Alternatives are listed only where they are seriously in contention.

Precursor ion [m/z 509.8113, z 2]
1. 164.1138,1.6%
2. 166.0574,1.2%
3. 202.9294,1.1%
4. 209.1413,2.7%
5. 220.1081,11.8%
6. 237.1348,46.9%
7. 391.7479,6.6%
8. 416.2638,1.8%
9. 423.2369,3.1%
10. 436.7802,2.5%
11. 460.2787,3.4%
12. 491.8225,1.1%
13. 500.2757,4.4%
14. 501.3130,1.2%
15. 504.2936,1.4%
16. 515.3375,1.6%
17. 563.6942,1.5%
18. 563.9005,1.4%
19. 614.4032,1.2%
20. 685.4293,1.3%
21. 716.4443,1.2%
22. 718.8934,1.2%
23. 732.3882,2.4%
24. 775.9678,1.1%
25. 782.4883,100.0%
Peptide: VHPAVVIRQ
P(correct): 99%
Next best: nothing close
Modifications: none
Theoretical neutral mass: 1017.6083 Da
Precursor error: -0.3 ppm
Explained intensity: 84%
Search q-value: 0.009
Protein: Large ribosomal subunit protein uL14 (RPL23, P62829)
Order not fixed by the main ion series: none
Ions assigned:
782.4883 → y7
237.1348 → b2
391.7479 → y7(2+)
460.2787 → y8(2+)
209.1413 → a2
436.7802 → b8(2+)
416.2638 → y3
515.3375 → y4
504.2936 → b5
685.4293 → y6
614.4032 → y5
716.4443 → b7

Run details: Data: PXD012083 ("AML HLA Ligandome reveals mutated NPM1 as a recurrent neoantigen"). Sample organism: Homo sapiens. Sample conditions: material: peripheral blood mononuclear cells; clinical group: acute myeloid leukemia; extract: HLA-bound peptides (immunoprecipitation). No digest: the peptides were measured without adding a protease. Note that fragmentation was by CID.